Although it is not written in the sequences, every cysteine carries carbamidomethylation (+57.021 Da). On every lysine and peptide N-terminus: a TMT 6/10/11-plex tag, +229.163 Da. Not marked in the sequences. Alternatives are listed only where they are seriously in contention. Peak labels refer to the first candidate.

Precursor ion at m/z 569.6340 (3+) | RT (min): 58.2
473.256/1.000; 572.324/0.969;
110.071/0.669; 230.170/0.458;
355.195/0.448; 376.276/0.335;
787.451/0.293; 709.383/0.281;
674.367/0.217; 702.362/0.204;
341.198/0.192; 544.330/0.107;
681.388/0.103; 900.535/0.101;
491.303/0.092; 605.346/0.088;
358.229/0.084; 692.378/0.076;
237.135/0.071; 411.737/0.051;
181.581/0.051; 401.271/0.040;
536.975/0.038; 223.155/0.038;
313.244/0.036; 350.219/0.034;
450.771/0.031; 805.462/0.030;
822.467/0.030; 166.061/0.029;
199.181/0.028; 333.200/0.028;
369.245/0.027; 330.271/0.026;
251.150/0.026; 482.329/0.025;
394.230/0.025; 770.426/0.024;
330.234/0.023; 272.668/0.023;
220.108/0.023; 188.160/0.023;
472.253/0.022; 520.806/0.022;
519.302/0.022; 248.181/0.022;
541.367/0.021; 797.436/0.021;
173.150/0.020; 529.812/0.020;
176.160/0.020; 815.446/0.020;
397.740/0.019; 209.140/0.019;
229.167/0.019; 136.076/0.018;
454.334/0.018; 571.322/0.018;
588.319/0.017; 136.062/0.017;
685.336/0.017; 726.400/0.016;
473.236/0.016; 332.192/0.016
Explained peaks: y1 +K 376.276, y2 +D 491.303, y3 +N 605.346, b1 +Q 358.229, b2 +D 473.256, b3 +V 572.324, b4 +H 709.383, b4++ 355.195, b5 +L 822.467, b5++ 411.737, y3-NH3 588.319, y4-H3PO4 674.367, y5-H3PO4 787.451, y5-H3PO4++ 394.230, y6-H3PO4 900.535, y6-H3PO4++ 450.771, y7-H3PO4++ 519.302, a1 330.234, a3 544.330, a4 681.388, precursor-H3PO4+++ 536.975, internal VH-CO 209.140, internal HL-CO 223.155, internal VH 237.135, internal HL 251.150, internal VHL 350.219, H immonium 110.071, intact tag 230.170
Possible peptides: {"QDVHLIS[Phospho]NDK": "almost certain, 99%"}
PTMs: phosphorylation on S7; Chemical formula: C65[13C]8H122N17[15N]2O25P; Calculated mass: 1705.8806 Da; Precursor error: -0.2 ppm; Intensity explained: 82%; Bond coverage: 8 of 9; From protein: Zinc finger protein, putative (PF3D7_0308100, O77322); Organism: Plasmodium falciparum; Order not fixed by the main ion series: I6-S7

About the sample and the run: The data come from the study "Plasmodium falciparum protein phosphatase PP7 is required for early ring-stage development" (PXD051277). The sample was sourced from Plasmodium falciparum 3D7. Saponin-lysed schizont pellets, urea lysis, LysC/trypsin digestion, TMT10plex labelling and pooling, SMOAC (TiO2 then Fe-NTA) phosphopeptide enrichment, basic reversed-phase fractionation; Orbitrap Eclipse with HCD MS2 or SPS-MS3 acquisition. Conditions of this sample: strain: 3D7 DiCre PP7-HA:loxP; material: schizonts (saponin-lysed parasite pellet); medium: RPMI 1640 with Albumax II in human erythrocytes; extract: SMOAC phosphopeptide enrichment, basic reversed-phase fractionation; tmt channels: vehicle (DMSO) vs rapamycin-induced PP7 disruption, 5 each; fraction: fraction 4. The proteins were cleaved with trypsin. Acquired on Orbitrap Eclipse with HCD.